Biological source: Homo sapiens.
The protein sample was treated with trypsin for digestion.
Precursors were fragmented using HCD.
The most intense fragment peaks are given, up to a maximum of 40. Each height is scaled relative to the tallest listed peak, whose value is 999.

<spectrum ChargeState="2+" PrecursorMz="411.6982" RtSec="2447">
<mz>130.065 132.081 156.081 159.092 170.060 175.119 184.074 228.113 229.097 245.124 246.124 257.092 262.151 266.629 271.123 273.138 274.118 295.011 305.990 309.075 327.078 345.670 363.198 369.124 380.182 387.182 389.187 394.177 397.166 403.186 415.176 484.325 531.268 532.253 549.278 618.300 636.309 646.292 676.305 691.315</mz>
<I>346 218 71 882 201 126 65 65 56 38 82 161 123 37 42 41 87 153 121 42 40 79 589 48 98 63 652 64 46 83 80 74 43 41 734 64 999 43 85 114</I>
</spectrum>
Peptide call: WSWTSR
Confidence: 99%
Next best: -
PTMs: none
Elemental formula: C38H51N11O10
Precursor error: -0.2 ppm
Protein match: Uncharacterized protein C3orf20 (C3orf20, Q8ND61)
Position in protein: 463-468
Neutral mass: 821.382 Da
Peak annotations:
y1 +R	175.119
y2 +S	262.151
y3 +T	363.198
y4 +W	549.278
y5 +S	636.309
b2 +WS	274.118
y2-NH3	245.124
y4-H2O	531.268
y4-NH3	532.253
y4-NH3++	266.629
y5-H2O	618.300
a2	246.124
p-NH3++	403.186
Imm-W	159.092